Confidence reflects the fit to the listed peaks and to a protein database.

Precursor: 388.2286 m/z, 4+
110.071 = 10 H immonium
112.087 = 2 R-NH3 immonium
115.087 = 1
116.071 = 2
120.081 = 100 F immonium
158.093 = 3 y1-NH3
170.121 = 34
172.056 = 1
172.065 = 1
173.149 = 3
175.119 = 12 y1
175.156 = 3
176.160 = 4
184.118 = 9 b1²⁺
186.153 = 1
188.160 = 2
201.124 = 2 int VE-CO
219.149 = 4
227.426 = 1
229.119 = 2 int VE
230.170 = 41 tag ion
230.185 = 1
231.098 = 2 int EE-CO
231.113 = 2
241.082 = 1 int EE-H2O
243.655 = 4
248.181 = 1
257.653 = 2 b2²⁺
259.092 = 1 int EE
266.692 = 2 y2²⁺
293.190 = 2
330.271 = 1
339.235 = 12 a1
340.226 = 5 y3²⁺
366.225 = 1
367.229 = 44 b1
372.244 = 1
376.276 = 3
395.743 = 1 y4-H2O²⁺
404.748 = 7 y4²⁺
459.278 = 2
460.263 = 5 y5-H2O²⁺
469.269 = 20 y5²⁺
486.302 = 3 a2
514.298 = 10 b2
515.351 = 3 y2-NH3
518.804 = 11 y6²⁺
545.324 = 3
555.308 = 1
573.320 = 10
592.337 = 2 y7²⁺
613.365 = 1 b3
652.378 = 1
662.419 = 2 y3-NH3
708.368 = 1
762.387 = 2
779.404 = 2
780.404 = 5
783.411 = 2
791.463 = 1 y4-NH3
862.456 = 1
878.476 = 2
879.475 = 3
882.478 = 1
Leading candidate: [TMT6plex]-HFVEEFK[TMT6plex]R (0.99)
Calculated mass: 1548.8818 Da
Cleavages seen: 7 of 7
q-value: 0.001
Precursor neutral mass: 1548.885 Da
Specificity: one end was not made by the enzyme
Order not shown by the fragments: none

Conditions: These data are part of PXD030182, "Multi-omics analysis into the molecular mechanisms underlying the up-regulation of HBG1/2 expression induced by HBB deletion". Origin (species): Homo sapiens. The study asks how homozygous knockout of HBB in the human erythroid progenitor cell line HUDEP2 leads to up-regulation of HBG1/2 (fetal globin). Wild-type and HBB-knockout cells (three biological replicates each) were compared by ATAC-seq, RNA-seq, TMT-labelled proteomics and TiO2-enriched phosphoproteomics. FASP trypsin digestion, 6-plex TMT labelling, HPLC peptide fractionation, TiO2 phosphopeptide enrichment; nano-LC (EASY-nLC 1000) C18 gradient with formic acid/acetonitrile, Orbitrap Exploris 480, DDA top-15 HCD. Enzymatic digestion was performed using trypsin. The technique used to fragment the peptides was HCD.